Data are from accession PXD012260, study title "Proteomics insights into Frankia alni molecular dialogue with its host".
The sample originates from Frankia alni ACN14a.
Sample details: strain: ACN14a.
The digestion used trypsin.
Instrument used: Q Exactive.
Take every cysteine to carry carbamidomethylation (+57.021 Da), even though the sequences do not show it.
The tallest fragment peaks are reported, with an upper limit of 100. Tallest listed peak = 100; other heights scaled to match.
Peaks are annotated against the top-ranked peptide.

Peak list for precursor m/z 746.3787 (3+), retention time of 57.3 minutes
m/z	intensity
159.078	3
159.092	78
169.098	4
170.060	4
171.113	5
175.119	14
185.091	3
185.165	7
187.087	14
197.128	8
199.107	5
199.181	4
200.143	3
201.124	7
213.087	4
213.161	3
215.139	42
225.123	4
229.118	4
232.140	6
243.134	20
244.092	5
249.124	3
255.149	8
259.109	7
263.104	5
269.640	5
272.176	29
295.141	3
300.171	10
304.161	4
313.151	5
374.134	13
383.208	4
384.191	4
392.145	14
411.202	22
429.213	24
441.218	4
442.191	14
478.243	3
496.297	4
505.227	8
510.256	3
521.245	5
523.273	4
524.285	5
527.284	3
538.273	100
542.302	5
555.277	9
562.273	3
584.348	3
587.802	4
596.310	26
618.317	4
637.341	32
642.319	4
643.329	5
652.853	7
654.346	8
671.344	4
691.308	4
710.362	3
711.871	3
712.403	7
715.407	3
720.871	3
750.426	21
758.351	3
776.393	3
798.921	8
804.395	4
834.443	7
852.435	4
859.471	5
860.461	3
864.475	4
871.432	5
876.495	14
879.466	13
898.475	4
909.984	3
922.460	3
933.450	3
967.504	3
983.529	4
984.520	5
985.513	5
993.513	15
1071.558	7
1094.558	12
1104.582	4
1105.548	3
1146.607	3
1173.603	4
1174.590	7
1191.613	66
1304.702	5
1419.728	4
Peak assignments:
mz,ion
175.119,y1
304.161,y2
441.218,y3
538.273,y4
269.640,y4^2
637.341,y5
750.426,y6
879.466,y7
993.513,y8
1094.558,y9
1191.613,y10
596.310,y10^2
1304.702,y11
652.853,y11^2
1419.728,y12
710.362,y12^2
243.134,b2
429.213,b3
542.302,b4
671.344,b5
521.245,y4-NH3
1173.603,y10-H2O
1174.590,y10-NH3
587.802,y10-NH3^2
225.123,b2-H2O
411.202,b3-H2O
524.285,b4-H2O
215.139,a2
171.113,internal-PT-CO
185.165,internal-IV-CO
197.128,internal-VP
199.107,internal-PT
201.124,internal-DL-CO
213.161,internal-IV
229.118,internal-DL
244.092,internal-NE
263.104,internal-FD
272.176,internal-IW-CO
295.141,internal-PTN-H2O
300.171,internal-IW
313.151,internal-PTN
374.134,internal-EFD-H2O
392.145,internal-EFD
442.191,internal-PTNE
505.227,internal-IEFD
555.277,internal-PTNEI
654.346,internal-PTNEIV
159.092,imm. W
Call: EIWIEFDLPTNEIVPHER
Assignment confidence: almost certain, 99%
Competing matches: none
PTMs: none
Molecular formula: C103H153N25O31
Intensity explained: 75%
Protein match: Restriction endonuclease type IV Mrr domain-containing protein (FRAAL3325, Q0RKI9)
Location: 181-198
Protein's organism: Frankia alni
Measured neutral mass: 2236.114 Da
Residues whose order the peaks leave open: E1-I2